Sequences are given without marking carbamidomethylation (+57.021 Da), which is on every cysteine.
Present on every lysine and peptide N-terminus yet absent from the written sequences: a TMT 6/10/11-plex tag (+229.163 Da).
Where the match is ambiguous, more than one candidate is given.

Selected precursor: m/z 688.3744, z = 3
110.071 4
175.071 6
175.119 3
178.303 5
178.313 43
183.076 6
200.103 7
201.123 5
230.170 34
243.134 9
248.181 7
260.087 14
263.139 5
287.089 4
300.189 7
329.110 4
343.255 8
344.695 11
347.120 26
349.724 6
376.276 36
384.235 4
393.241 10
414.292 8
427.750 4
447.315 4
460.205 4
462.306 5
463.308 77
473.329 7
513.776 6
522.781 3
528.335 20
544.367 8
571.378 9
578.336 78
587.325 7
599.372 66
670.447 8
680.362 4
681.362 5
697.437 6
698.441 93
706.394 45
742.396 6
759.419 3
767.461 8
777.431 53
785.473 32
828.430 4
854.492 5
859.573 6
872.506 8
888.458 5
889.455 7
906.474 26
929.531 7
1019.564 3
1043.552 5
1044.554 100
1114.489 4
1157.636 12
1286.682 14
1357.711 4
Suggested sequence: LANAVSSGDLEAQDSK [secure]
Chemical formula: C81[13C]8H149N21[15N]2O32
Theoretical neutral mass: 2062.0948 Da
Explained intensity: 81%
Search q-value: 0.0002
Measured neutral mass: 2062.101 Da
Stretches of unproven order: none
Assigned peaks: 175.071 = int. SS, 200.103 = int. AQ, 230.170 = tag ion, 243.134 = int. LE, 260.087 = int. SGD, 343.255 = b1, 344.695 = y4-H2O 2+, 347.120 = int. SSGD, 376.276 = y1, 414.292 = b2, 463.308 = y2, 528.335 = b3, 571.378 = a4, 578.336 = y3, 599.372 = b4, 670.447 = a5, 698.441 = b5, 706.394 = y4, 759.419 = y5-H2O, 767.461 = b6-H2O, 777.431 = y5, 785.473 = b6, 854.492 = b7-H2O, 872.506 = b7, 888.458 = y6-H2O, 889.455 = y6-NH3, 906.474 = y6, 929.531 = b8, 1019.564 = y7, 1044.554 = b9, 1157.636 = b10, 1286.682 = b11, 1357.711 = b12

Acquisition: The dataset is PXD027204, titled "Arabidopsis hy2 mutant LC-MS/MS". Sample species: Arabidopsis thaliana. Recorded for this sample: strain: Col-4; material: seedlings; genotype: wild type; medium: half-strength Murashige and Skoog, 1% sucrose, agar; fraction: 5. Proteins were digested with trypsin. For these measurements the instrument was Orbitrap Fusion Lumos and fragmentation was done by HCD.